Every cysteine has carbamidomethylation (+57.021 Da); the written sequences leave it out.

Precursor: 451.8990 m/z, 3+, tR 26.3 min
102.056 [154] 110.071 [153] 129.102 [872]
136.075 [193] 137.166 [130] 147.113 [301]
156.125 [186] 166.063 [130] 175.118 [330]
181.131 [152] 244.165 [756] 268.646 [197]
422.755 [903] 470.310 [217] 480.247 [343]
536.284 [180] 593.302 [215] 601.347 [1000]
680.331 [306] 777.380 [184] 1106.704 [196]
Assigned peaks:
- 175.118: y1 +R
- 536.284: y4 +PTY
- 268.646: y4++
- 593.302: y5 +G
- 680.331: y6 +S
- 777.380: y7 +P
- 480.247: b4
- 136.075: Imm-Y
ID: KSTYPPSGPTYR
Probability correct: 0.99
Competing matches: nothing close
Mods: none
Calculated mass: 1352.6725 Da
Precursor error: +2.0 ppm
Matched intensity: 27%
Bond coverage: 6 of 11
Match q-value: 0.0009
Protein's organism: Homo sapiens
Neutral mass: 1352.675 Da

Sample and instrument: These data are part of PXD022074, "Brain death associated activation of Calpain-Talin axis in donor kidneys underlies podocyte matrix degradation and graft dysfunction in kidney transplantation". Taxon: Homo sapiens. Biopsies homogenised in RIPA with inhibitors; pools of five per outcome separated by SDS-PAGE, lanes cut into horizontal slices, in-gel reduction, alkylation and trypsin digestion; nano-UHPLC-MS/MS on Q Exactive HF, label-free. Experimental condition: run type: fraction series; material: kidney cortex biopsy, pooled; fraction: gel slice 23. The sample was digested using trypsin. The experiment used Q Exactive HF as its mass spectrometer.